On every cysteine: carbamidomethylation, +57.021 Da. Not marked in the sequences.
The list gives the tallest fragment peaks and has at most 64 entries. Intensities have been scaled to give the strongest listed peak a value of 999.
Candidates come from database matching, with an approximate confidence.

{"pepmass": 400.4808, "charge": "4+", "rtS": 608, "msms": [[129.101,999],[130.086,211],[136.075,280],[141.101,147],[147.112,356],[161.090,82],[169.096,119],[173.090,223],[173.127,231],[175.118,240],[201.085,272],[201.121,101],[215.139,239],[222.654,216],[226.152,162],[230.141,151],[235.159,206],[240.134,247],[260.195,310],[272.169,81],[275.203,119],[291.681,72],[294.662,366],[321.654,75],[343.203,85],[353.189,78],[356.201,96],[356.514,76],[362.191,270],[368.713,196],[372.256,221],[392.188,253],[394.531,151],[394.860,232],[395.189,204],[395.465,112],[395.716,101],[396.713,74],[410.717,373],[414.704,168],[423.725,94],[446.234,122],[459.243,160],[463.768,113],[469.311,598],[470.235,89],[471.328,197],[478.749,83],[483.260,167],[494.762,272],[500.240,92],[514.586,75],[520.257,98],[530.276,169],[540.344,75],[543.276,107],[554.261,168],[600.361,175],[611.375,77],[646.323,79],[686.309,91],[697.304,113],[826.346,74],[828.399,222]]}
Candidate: SIHKADAPPAAAPPKK [secure]
Elemental formula: C72H119N21O20
Calculated mass: 1597.8940 Da
Explained intensity: 41%
Bond coverage: 10 of 15
Observed mass: 1597.894 Da
Residues the ladder does not order: S1-I2, H3-A7
Fragment ions: {"y1-H2O+": 129.101, "y4+": 469.311, "b8++": 410.717, "y1+": 147.112, "b10++": 494.762, "b7++": 362.191, "int PAA": 240.134, "a2+": 173.127, "y3+": 372.256, "y1-NH3+": 130.086, "y4++": 235.159, "b11++": 530.276, "b9++": 459.243, "y2+": 275.203, "b2+": 201.121, "b7-H2O++": 353.189, "y6+": 611.375, "y5+": 540.344}

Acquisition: The material is from Caenorhabditis elegans. Conditions of this sample: material: embryos; treatment: heat stress (26 °C); extract: GFP-Trap immunoprecipitation. Proteins were cut into peptides with trypsin. MS/MS on Orbitrap Exploris 480, fragmentation by HCD.